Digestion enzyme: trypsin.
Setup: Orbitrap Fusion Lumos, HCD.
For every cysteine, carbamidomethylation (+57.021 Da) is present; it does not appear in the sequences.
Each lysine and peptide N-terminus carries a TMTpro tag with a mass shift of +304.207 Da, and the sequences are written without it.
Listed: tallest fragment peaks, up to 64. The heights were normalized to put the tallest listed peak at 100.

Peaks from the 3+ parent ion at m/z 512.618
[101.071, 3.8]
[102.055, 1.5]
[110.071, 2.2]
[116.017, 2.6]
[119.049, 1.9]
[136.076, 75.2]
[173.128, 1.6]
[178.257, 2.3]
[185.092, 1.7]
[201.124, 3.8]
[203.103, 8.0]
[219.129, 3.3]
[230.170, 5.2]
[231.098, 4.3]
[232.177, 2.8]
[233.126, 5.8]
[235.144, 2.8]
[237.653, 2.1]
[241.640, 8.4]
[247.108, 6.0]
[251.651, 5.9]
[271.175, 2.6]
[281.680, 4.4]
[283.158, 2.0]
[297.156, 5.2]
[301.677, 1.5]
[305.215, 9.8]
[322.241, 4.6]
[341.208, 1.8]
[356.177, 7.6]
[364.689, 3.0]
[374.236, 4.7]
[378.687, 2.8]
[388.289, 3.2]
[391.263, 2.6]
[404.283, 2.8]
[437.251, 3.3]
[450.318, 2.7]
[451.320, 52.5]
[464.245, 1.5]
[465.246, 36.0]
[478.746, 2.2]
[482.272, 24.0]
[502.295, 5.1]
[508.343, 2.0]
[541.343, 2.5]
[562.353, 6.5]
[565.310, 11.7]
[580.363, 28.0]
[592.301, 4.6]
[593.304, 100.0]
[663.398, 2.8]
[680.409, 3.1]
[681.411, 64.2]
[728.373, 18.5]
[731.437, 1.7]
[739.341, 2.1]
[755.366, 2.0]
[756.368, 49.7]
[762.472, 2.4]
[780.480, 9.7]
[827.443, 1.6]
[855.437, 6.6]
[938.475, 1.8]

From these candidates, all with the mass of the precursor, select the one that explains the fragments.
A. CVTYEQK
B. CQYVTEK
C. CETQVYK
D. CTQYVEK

B

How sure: 0.99
Fragment annotation:
451.320: y1
580.363: y2
681.411: y3
341.208: y3(2+)
780.480: y4
465.246: b1
593.304: b2
756.368: b3
855.437: b4
562.353: y2-H2O
281.680: y2-H2O(2+)
663.398: y3-H2O
762.472: y4-H2O
739.341: b3-NH3
938.475: b5-H2O
437.251: a1
565.310: a2
728.373: a3
827.443: a4
173.128: int VT-CO
201.124: int VT
203.103: int TE-CO
231.098: int TE
101.071: imm(Q)
102.055: imm(E)
136.076: imm(Y)
305.215: intact tag